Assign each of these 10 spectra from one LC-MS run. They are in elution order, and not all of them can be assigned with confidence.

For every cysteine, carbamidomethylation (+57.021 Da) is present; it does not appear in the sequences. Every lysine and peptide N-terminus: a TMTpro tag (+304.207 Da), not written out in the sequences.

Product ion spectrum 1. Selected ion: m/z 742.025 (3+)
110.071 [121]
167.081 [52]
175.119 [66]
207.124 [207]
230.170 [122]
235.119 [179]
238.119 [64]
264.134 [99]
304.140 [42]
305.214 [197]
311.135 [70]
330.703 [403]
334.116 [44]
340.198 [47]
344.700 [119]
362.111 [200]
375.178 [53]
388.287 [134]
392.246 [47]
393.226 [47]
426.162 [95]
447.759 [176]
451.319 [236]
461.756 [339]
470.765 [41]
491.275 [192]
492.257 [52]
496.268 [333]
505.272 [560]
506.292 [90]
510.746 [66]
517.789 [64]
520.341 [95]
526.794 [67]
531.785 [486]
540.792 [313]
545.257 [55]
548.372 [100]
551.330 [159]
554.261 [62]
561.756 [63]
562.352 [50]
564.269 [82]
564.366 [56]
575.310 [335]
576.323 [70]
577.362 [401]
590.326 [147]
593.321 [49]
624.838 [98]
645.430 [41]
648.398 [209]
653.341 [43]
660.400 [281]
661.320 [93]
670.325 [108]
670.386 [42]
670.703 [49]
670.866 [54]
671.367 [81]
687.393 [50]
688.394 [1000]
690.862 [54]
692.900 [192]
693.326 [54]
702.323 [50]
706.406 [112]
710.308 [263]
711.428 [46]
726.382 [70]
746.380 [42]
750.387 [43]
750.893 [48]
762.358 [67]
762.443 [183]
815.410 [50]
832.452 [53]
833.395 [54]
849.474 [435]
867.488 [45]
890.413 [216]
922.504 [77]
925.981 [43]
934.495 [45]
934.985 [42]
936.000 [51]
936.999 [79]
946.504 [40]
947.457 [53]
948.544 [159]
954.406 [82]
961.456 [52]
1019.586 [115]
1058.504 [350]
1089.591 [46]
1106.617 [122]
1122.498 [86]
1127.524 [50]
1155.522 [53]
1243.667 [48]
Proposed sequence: SNS(ph)LPHSAVSNAGS(ph)K
Posterior probability: 0.98
Elemental formula: C75[13C]14H150N22[15N]4O35P2
Calculated monoisotopic mass: 2223.0583 Da
Matched intensity: 48%
Bond coverage: 7 of 14
Labelled peaks:
451.32 → y1 +K
746.38 → y4 +AGS(ph)
947.46 → y6 +SN
392.25 → b1 +S
506.29 → b2 +N
510.75 → b6++
554.26 → b7++ +S
520.34 → y2-H3PO4
577.36 → y3-H3PO4
648.40 → y4-H3PO4
762.44 → y5-H3PO4
849.47 → y6-H3PO4
948.54 → y7-H3PO4
1019.59 → y8-H3PO4
1106.62 → y9-H3PO4
1243.67 → y10-H3PO4
670.87 → y11-H3PO4++
575.31 → b3-H3PO4
688.39 → b4-H3PO4
922.50 → b6-H3PO4
461.76 → b6-H3PO4++
505.27 → b7-H3PO4++
545.26 → b7-H2O++
540.79 → b8-H3PO4++
590.33 → b9-H3PO4++
690.86 → b11-H3PO4++
726.38 → b12-H3PO4++
207.12 → internal PH-CO
235.12 → internal PH
492.26 → internal PHSAV
110.07 → imm. H
305.21 → tag ion
671.37 → y11-H3PO4++ iso1

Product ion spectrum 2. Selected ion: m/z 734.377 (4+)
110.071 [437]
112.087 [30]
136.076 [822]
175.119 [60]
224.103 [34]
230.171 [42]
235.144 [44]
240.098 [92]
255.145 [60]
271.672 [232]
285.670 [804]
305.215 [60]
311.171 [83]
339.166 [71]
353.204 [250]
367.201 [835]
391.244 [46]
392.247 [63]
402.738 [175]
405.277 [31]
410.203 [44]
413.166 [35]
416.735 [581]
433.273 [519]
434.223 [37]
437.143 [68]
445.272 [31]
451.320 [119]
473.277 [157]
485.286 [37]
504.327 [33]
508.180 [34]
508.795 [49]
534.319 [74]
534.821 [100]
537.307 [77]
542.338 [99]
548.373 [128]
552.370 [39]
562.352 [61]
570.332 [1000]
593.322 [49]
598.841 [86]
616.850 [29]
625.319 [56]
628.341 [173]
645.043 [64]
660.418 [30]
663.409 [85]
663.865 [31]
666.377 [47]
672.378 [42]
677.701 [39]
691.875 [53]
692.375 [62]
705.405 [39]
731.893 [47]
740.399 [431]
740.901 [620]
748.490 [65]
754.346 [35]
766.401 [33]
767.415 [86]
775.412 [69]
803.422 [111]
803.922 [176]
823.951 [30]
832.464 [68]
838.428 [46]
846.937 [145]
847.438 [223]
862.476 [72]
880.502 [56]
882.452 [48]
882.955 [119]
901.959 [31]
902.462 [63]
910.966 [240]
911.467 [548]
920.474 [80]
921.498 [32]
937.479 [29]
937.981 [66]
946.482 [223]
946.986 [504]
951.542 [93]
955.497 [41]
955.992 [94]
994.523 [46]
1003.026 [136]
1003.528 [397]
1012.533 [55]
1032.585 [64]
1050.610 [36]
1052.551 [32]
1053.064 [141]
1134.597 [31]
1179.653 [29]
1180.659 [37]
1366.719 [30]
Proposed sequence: QHYVLAGASGS(ph)PGEEVAIRPSTAPR
Posterior probability: 0.95
Elemental formula: C118[13C]7H202N35[15N]2O42P
Calculated monoisotopic mass: 2933.4721 Da
Matched intensity: 64%
Bond coverage: 13 of 24
Labelled peaks:
175.12 → y1 +R
628.34 → y6
534.32 → y10++
598.84 → y11++ +E
691.88 → y13++ +GE
740.40 → y14++ +P
433.27 → b1 +Q
570.33 → b2 +H
285.67 → b2++
367.20 → b3++ +Y
832.46 → b4 +V
416.74 → b4++
473.28 → b5++ +L
508.80 → b6++ +A
537.31 → b7++ +G
255.15 → y2-NH3
767.42 → y7-NH3
880.50 → y8-NH3
951.54 → y9-NH3
1050.61 → y10-NH3
1179.65 → y11-NH3
731.89 → y14-NH3++
803.42 → y16-H3PO4++
846.94 → y17-H3PO4++
882.45 → y18-H3PO4++
910.97 → y19-H3PO4++
946.48 → y20-H3PO4++
1003.03 → y21-H3PO4++
1052.55 → y22-H3PO4++
405.28 → a1
542.34 → a2
705.41 → a3
413.17 → internal PGEE
110.07 → imm. H
112.09 → imm. R-NH3
136.08 → imm. Y
305.22 → tag ion
692.38 → y13++ iso1
740.90 → y14++ iso1
803.92 → y16-H3PO4++ iso1
847.44 → y17-H3PO4++ iso1
1180.66 → y11-NH3 iso1

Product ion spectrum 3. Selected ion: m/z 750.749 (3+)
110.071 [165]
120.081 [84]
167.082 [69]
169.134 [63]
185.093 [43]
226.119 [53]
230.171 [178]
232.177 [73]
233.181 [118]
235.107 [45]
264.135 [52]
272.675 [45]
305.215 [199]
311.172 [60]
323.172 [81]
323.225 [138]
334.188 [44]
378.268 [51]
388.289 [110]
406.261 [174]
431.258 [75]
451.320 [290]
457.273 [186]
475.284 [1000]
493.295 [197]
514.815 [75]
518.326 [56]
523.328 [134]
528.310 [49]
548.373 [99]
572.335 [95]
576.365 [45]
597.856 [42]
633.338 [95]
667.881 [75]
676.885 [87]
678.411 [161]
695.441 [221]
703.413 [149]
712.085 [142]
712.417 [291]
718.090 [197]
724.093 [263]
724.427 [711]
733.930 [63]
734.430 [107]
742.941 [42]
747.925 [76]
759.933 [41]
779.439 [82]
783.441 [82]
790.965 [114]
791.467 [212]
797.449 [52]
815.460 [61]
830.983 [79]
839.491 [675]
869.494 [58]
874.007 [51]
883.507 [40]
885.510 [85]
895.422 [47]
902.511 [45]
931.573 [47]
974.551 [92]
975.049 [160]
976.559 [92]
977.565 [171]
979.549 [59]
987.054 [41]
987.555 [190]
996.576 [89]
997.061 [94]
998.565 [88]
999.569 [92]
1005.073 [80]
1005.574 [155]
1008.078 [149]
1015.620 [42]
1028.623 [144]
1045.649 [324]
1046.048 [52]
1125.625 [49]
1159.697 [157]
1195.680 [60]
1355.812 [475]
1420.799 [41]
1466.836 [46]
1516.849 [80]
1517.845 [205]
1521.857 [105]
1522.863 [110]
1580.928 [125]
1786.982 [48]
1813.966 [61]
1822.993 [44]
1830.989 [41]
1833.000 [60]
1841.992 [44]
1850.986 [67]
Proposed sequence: TS(ph)PPQPVNPPRPFK
Posterior probability: 0.99
Elemental formula: C88[13C]14H163N22[15N]4O28P
Calculated monoisotopic mass: 2249.2219 Da
Matched intensity: 45%
Bond coverage: 8 of 13
Labelled peaks:
451.32 → y1 +K
695.44 → y3 +PF
1045.65 → y6 +PPR
523.33 → y6++
1159.70 → y7 +N
1355.81 → y9 +PV
678.41 → y9++
1580.93 → y11 +PQ
790.97 → y11++
839.49 → y12++ +P
406.26 → b1 +T
895.42 → b5
931.57 → y5-NH3
1028.62 → y6-NH3
514.82 → y6-NH3++
1466.84 → y10-NH3
733.93 → y10-NH3++
830.98 → y12-NH3++
874.01 → y13-H3PO4++
475.28 → b2-H3PO4
572.34 → b3-H3PO4
797.45 → b5-H3PO4
378.27 → a1
718.09 → precursor-H3PO4+++
1125.63 → precursor++
311.17 → internal PVN
323.17 → internal PPQ
633.34 → internal PPQPVN
120.08 → imm. F
305.22 → tag ion
734.43 → y10-NH3++ iso1
791.47 → y11++ iso1

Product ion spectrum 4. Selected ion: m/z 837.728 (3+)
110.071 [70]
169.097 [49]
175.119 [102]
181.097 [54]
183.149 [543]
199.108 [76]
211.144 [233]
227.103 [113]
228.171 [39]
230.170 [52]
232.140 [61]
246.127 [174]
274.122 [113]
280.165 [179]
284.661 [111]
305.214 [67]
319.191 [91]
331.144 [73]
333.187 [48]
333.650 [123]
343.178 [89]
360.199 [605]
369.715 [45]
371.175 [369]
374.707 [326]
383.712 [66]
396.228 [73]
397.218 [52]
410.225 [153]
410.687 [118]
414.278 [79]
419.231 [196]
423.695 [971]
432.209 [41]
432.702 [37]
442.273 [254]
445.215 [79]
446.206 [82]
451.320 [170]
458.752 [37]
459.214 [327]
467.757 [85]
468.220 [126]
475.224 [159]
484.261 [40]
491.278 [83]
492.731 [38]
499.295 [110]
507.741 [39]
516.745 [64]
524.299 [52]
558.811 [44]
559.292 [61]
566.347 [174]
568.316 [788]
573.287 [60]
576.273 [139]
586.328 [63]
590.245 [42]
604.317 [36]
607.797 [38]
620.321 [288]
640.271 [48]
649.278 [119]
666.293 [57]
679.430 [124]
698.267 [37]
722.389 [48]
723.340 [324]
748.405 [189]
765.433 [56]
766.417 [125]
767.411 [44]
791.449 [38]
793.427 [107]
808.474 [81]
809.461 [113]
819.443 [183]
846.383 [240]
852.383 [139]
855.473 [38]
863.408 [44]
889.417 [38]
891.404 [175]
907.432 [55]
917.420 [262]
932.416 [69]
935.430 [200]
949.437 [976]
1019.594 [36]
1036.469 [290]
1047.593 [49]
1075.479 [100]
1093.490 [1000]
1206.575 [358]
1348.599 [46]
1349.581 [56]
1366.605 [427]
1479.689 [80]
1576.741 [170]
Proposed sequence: HGS(ph)PTAPICLGSPEFTDQGR
Posterior probability: 0.99
Elemental formula: C98[13C]7H165N28[15N]2O37PS
Calculated monoisotopic mass: 2510.1586 Da
Matched intensity: 75%
Bond coverage: 18 of 19
Labelled peaks:
175.12 → y1 +R
232.14 → y2 +G
360.20 → y3 +Q
475.22 → y4 +D
576.27 → y5 +T
723.34 → y6 +F
852.38 → y7 +E
949.44 → y8 +P
1036.47 → y9 +S
1093.49 → y10 +G
1206.58 → y11 +L
1366.61 → y12 +C
1479.69 → y13 +I
1576.74 → y14 +P
442.27 → b1 +H
499.30 → b2 +G
666.29 → b3 +S(ph)
333.65 → b3++
432.70 → b5++ +PT
935.43 → b6 +A
468.22 → b6++
516.75 → b7++ +P
573.29 → b8++ +I
932.42 → y8-NH3
1075.48 → y10-H2O
1348.60 → y12-H2O
1349.58 → y12-NH3
568.32 → b3-H3PO4
284.66 → b3-H3PO4++
333.19 → b4-H3PO4++
766.42 → b5-H3PO4
846.38 → b5-H2O
383.71 → b5-H3PO4++
423.70 → b5-H2O++
917.42 → b6-H2O
419.23 → b6-H3PO4++
459.21 → b6-H2O++
467.76 → b7-H3PO4++
507.74 → b7-H2O++
1047.59 → b8-H3PO4
524.30 → b8-H3PO4++
604.32 → b9-H3PO4++
414.28 → a1
907.43 → a6
169.10 → internal AP
181.10 → internal PT-H2O
183.15 → internal PI-CO
199.11 → internal PT
211.14 → internal PI
227.10 → internal PE
246.13 → internal IC-CO
274.12 → internal IC
331.14 → internal CLG
371.18 → internal PIC
484.26 → internal PICL
590.25 → internal PEFTD
110.07 → imm. H
305.21 → tag ion

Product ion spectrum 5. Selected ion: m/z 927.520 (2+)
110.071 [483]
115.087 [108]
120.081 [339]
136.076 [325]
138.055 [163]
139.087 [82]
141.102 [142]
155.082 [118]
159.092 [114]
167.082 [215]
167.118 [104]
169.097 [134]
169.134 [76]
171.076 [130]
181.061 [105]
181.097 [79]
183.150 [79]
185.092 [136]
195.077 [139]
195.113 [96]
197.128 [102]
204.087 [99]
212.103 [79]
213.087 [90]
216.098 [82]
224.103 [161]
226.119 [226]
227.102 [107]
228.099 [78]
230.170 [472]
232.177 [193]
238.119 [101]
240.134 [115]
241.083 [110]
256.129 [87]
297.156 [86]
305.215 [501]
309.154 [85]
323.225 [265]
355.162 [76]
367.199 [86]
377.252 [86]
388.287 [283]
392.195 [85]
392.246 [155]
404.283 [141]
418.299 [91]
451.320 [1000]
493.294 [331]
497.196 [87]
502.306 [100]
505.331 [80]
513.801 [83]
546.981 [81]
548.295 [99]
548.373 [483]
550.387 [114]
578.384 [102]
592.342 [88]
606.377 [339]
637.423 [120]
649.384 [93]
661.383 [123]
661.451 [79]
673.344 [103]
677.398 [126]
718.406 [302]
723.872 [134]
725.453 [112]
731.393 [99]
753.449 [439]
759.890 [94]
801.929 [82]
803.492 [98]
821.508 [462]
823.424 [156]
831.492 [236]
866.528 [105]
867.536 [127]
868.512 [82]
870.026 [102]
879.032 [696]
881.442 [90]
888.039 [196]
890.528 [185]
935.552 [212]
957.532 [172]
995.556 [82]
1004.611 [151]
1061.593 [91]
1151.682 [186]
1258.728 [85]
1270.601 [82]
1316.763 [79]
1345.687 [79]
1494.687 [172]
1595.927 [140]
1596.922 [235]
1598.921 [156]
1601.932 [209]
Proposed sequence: STIFIS(ph)PSSVK
Posterior probability: 0.99
Elemental formula: C69[13C]14H139N14[15N]4O26P
Calculated monoisotopic mass: 1853.0197 Da
Matched intensity: 28%
Bond coverage: 9 of 10
Labelled peaks:
451.32 → y1 +K
550.39 → y2 +V
637.42 → y3 +S
821.51 → y5 +PS
392.25 → b1 +S
493.29 → b2 +T
606.38 → b3 +I
753.45 → b4 +F
866.53 → b5 +I
803.49 → y5-H2O
890.53 → y6-H3PO4
502.31 → y7-H3PO4++
935.55 → b6-H3PO4
578.38 → a3
725.45 → a4
120.08 → imm. F
305.22 → tag ion

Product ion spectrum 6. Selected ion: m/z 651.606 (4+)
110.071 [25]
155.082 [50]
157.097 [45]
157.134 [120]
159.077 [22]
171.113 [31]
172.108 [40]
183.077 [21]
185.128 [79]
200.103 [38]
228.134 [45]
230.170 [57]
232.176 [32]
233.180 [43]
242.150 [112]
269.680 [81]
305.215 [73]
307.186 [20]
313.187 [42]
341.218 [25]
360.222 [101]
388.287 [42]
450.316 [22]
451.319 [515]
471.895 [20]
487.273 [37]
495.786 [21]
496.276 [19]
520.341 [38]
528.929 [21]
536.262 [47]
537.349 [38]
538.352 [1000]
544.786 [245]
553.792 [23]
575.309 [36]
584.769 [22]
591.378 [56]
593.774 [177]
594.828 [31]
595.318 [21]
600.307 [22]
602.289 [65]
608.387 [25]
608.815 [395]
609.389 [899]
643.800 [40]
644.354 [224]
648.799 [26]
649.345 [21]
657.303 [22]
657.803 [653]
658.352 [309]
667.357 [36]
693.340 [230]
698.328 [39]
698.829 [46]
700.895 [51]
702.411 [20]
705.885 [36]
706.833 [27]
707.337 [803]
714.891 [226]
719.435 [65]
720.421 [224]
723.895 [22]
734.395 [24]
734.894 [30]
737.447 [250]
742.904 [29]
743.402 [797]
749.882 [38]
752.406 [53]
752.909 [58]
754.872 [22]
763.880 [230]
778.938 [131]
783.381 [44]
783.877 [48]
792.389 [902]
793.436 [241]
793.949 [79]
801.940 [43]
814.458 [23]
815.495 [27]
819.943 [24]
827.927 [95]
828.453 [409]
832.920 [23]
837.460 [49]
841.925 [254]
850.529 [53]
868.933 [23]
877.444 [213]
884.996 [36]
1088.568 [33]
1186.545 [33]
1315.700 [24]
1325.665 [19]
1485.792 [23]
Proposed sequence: S(ph)NSRLEDQVIGVALQASK
Posterior probability: 0.65
Not ruled out: SNS(ph)RLEDQVIGVALQASK, probability 0.35
Same sequence; the site is what is uncertain.
Labelled peaks (top candidate):
451.32 → y1 +K
538.35 → y2 +S
269.68 → y2++
609.39 → y3 +A
737.45 → y4 +Q
850.53 → y5 +L
536.26 → b6++
1186.55 → b7 +D
593.77 → b7++
657.80 → b8++ +Q
707.34 → b9++ +V
763.88 → b10++ +I
792.39 → b11++ +G
841.93 → b12++ +V
877.44 → b13++ +A
520.34 → y2-H2O
591.38 → y3-H2O
719.44 → y4-H2O
720.42 → y4-NH3
360.22 → y4-H2O++
575.31 → b3-H3PO4
487.27 → b6-H3PO4++
1088.57 → b7-H3PO4
544.79 → b7-H3PO4++
584.77 → b7-H2O++
608.82 → b8-H3PO4++
648.80 → b8-H2O++
1315.70 → b9-H3PO4
658.35 → b9-H3PO4++
698.33 → b9-H2O++
698.83 → b9-NH3++
714.89 → b10-H3PO4++
754.87 → b10-H2O++
1485.79 → b11-H3PO4
743.40 → b11-H3PO4++
783.38 → b11-H2O++
783.88 → b11-NH3++
832.92 → b12-H2O++
828.45 → b13-H3PO4++
868.93 → b13-NH3++
885.00 → b14-H3PO4++
157.10 → internal GV
157.13 → internal AL-CO
159.08 → internal AS
171.11 → internal IG
172.11 → internal QA-CO
185.13 → internal AL
200.10 → internal QA
228.13 → internal QV
242.15 → internal LQ
313.19 → internal ALQ
341.22 → internal QVI
305.22 → tag ion

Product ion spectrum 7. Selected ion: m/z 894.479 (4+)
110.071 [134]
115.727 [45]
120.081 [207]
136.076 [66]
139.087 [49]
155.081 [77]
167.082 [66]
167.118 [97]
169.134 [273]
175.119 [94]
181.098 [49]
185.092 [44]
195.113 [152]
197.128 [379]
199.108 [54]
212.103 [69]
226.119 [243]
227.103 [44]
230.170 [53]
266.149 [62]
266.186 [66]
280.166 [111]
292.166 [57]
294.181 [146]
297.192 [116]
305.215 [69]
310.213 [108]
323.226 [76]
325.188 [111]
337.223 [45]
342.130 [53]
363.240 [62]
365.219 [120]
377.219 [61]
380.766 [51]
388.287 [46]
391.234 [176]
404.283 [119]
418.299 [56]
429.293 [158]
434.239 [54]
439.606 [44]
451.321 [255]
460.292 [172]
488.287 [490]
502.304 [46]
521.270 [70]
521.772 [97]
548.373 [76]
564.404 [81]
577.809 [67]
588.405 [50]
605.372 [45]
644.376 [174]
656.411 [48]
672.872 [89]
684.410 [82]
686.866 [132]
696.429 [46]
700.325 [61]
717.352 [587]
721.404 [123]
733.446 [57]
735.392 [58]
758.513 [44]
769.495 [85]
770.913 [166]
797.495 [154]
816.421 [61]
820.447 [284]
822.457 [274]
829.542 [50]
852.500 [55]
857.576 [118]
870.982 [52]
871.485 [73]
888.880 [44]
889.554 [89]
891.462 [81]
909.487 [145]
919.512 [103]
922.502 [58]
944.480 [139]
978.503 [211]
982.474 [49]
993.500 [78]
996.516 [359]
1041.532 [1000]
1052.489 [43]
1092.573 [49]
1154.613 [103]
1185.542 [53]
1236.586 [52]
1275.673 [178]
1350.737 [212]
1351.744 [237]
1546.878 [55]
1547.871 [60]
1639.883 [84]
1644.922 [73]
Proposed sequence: VSTETSSPLS(ph)PPAVPPPPVPVLPGAVPSQTER
Posterior probability: 0.90
Elemental formula: C151[13C]7H258N37[15N]2O52P
Calculated monoisotopic mass: 3573.8656 Da
Matched intensity: 49%
Bond coverage: 14 of 31
Labelled peaks:
175.12 → y1 +R
717.35 → y6
816.42 → y7 +V
944.48 → y9 +GA
1041.53 → y10 +P
521.27 → y10++
1154.61 → y11 +L
577.81 → y11++
1350.74 → y13 +PV
870.98 → y17++
919.51 → y18++ +P
404.28 → b1 +V
721.40 → b4 +STE
822.46 → b5 +T
909.49 → b6 +S
996.52 → b7 +S
700.33 → y6-NH3
978.50 → b7-H2O
1275.67 → b10-H3PO4
1639.88 → b14-H3PO4
226.12 → internal PGA
266.15 → internal PPA
292.17 → internal PPP
294.18 → internal VPP
310.21 → internal PVL
325.19 → internal PGAV
365.22 → internal PPAV
391.23 → internal VPPP
488.29 → internal PPPPV
305.22 → tag ion
871.49 → y17++ iso1
1351.74 → y13 iso1

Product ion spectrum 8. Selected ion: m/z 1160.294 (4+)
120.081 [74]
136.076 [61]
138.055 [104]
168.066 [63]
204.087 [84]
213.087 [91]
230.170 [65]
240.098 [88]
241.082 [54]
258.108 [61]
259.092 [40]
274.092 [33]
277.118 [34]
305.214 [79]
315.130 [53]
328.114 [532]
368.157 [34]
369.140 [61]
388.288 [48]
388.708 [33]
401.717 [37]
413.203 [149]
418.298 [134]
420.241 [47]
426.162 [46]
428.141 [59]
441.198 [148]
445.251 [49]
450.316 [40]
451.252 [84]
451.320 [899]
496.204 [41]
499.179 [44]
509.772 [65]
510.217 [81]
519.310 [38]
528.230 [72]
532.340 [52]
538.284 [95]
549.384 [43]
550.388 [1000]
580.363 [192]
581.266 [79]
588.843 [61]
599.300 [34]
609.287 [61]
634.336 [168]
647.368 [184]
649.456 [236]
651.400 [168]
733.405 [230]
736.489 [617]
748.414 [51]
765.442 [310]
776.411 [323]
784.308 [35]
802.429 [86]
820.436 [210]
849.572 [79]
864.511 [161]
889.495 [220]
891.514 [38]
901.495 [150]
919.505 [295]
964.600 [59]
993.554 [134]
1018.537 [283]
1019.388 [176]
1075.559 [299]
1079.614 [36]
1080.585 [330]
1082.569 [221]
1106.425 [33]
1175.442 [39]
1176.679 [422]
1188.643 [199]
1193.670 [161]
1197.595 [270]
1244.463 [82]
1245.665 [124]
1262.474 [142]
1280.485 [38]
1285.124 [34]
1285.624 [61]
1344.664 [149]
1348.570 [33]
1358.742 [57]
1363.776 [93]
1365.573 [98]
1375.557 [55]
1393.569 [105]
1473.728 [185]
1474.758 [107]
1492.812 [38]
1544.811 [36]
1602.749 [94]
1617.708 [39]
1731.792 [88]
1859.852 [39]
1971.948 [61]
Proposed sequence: INDELEGLGLDAGS(ph)EGDPPRDDCYDSSSLPDDISVVK
Posterior probability: 0.75
Not ruled out: INDELEGLGLDAGSEGDPPRDDCYDS(ph)SSLPDDISVVK, probability 0.05; INDELEGLGLDAGSEGDPPRDDCYDSS(ph)SLPDDISVVK, probability 0.05; INDELEGLGLDAGSEGDPPRDDCYDSSS(ph)LPDDISVVK, probability 0.05
Same sequence; the site is what is uncertain.
Labelled peaks (top candidate):
451.32 → y1 +K
550.39 → y2 +V
649.46 → y3 +V
736.49 → y4 +S
849.57 → y5 +I
964.60 → y6 +D
1176.68 → y8 +PD
588.84 → y8++
1285.12 → y20++
418.30 → b1 +I
532.34 → b2 +N
647.37 → b3 +D
776.41 → b4 +E
889.50 → b5 +L
1018.54 → b6 +E
1075.56 → b7 +G
1188.64 → b8 +L
1245.67 → b9 +G
1358.74 → b10 +L
1544.81 → b12 +DA
1971.95 → b17-H3PO4
748.41 → a4
213.09 → internal DP
328.11 → internal PDD
413.20 → internal SLPD
441.20 → internal LPDD
528.23 → internal PDDIS
581.27 → internal PPRDD
136.08 → imm. Y
305.21 → tag ion
1285.62 → y20++ iso1

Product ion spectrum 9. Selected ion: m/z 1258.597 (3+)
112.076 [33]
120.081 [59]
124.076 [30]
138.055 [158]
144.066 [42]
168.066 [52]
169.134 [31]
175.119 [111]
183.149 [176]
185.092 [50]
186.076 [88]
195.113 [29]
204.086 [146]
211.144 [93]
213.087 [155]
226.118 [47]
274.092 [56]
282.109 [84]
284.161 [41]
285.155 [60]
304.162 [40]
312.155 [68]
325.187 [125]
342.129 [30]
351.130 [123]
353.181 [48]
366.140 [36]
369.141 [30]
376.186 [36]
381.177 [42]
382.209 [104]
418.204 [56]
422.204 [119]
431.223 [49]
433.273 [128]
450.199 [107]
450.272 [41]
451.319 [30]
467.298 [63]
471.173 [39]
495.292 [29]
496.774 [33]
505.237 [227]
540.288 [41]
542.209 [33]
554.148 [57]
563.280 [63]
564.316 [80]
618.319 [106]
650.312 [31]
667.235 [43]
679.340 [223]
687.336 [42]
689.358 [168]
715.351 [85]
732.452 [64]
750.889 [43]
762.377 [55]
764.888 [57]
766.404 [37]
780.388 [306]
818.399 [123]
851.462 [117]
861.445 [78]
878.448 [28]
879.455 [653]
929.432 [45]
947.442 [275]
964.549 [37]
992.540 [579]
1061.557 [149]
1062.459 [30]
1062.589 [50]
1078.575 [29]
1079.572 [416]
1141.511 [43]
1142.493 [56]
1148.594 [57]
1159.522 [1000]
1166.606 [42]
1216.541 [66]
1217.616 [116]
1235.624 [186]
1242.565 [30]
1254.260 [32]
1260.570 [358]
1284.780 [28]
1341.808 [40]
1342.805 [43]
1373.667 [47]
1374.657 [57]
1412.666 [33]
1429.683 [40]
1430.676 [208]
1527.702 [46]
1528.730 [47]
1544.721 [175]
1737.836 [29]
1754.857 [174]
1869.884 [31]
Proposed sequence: QMDTVLSSS(ph)PDVLFDPINGLTPDEEALSNER
Posterior probability: 0.98
Elemental formula: C152[13C]7H255N38[15N]2O61PS
Calculated monoisotopic mass: 3772.7715 Da
Matched intensity: 71%
Bond coverage: 22 of 30
Labelled peaks:
175.12 → y1 +R
304.16 → y2 +E
418.20 → y3 +N
505.24 → y4 +S
618.32 → y5 +L
689.36 → y6 +A
818.40 → y7 +E
947.44 → y8 +E
1159.52 → y10 +PD
1260.57 → y11 +T
1373.67 → y12 +L
687.34 → y12++
1544.72 → y14 +NG
1754.86 → y16 +PI
1869.88 → y17 +D
433.27 → b1 +Q
564.32 → b2 +M
679.34 → b3 +D
780.39 → b4 +T
879.46 → b5 +V
992.54 → b6 +L
1079.57 → b7 +S
1166.61 → b8 +S
929.43 → y8-H2O
1141.51 → y10-H2O
1142.49 → y10-NH3
1242.57 → y11-H2O
1737.84 → y16-NH3
762.38 → b4-H2O
861.45 → b5-H2O
1061.56 → b7-H2O
1148.59 → b8-H2O
1235.62 → b9-H3PO4
851.46 → a5
964.55 → a6
183.15 → internal PI-CO
185.09 → internal PD-CO
211.14 → internal PI
213.09 → internal PD
285.16 → internal ING
312.16 → internal PDV
325.19 → internal PIN
342.13 → internal PDE
376.19 → internal LFD
382.21 → internal PING
471.17 → internal PDEE
495.29 → internal PINGL
542.21 → internal PDEEA
120.08 → imm. F

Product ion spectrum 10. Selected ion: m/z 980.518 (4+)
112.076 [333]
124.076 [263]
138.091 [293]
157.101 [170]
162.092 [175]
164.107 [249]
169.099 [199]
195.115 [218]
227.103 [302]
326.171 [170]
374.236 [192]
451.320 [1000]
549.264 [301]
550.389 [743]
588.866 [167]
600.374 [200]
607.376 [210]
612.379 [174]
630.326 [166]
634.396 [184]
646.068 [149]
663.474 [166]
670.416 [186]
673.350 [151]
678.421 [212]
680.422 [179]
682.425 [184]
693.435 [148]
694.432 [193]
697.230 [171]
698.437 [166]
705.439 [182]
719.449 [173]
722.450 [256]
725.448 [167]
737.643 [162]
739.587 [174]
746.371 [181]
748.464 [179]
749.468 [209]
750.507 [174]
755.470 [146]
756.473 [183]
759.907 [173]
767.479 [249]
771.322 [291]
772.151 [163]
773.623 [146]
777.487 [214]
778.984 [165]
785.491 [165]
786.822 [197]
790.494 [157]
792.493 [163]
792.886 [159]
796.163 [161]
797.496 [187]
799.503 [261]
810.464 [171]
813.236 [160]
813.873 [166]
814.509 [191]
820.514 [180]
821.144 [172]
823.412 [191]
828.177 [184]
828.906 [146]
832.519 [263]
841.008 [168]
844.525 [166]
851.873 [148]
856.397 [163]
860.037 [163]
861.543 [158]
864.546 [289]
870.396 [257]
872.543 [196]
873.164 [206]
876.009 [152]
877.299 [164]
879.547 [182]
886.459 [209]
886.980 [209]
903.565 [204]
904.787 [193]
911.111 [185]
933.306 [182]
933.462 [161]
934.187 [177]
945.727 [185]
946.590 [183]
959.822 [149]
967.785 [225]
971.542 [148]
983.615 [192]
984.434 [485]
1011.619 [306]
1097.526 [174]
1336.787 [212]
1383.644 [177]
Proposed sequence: S(ph)PSDVNISAQPALSNFISQLEPEVFNSLVK
Posterior probability: 0.75
Not ruled out: SPS(ph)DVNISAQPALSNFISQLEPEVFNSLVK, probability 0.15
Same sequence; the site is what is uncertain.
Labelled peaks (top candidate):
451.32 → y1 +K
550.39 → y2 +V
663.47 → y3 +L
750.51 → y4 +S
864.55 → y5 +N
1011.62 → y6 +F
1336.79 → y9 +PEV
771.32 → b4
870.40 → b5 +V
984.43 → b6 +N
1097.53 → b7 +I
1383.64 → b10 +SAQ
673.35 → b4-H3PO4
886.46 → b6-H3PO4
326.17 → internal PEV
630.33 → internal PALSNF

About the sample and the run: Source species: Homo sapiens. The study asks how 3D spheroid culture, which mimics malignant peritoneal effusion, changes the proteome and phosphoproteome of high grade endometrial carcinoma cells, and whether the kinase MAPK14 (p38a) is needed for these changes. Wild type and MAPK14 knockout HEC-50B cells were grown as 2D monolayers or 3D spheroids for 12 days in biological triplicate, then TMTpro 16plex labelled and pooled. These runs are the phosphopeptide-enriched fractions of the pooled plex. Experimental condition: strain: HEC-50B; material: cells; time: 12 days culture; extract: phosphopeptides (Fe-NTA enrichment); mixed conditions: wild type and MAPK14 knockout, 2D monolayer and 3D spheroid; fraction: 1. The proteins were cleaved with trypsin. Recorded with HCD fragmentation (instrument: Orbitrap Exploris 480).